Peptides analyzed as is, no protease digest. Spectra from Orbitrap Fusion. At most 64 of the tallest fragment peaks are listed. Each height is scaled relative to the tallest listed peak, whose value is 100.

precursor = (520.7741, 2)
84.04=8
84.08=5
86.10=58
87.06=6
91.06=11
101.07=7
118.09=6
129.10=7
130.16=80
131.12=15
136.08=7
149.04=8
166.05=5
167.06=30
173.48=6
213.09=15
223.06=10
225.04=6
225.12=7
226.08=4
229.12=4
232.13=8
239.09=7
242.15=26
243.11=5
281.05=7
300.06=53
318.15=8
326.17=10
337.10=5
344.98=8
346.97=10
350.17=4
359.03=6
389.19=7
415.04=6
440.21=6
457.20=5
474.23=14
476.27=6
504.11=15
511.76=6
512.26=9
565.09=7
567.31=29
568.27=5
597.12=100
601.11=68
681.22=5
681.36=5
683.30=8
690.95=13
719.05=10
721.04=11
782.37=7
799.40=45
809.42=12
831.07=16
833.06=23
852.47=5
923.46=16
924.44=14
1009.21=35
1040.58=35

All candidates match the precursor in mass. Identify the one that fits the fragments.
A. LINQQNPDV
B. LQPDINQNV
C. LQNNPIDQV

The answer is B, LQPDINQNV.

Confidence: 0.99
Assignments: 84.04: Q-NH3 immonium; 86.10: L/I immonium; 87.06: N immonium; 101.07: Q immonium; 118.09: y1; 225.12: b2-NH3; 232.13: y2; 242.15: b2; 326.17: internal PDI; 440.21: internal PDIN; 457.20: y4-NH3; 474.23: y4; 512.26: parent-NH3^2; 567.31: b5; 568.27: internal PDINQ; 681.36: b6; 782.37: y7-NH3; 799.40: y7; 809.42: b7; 923.46: b8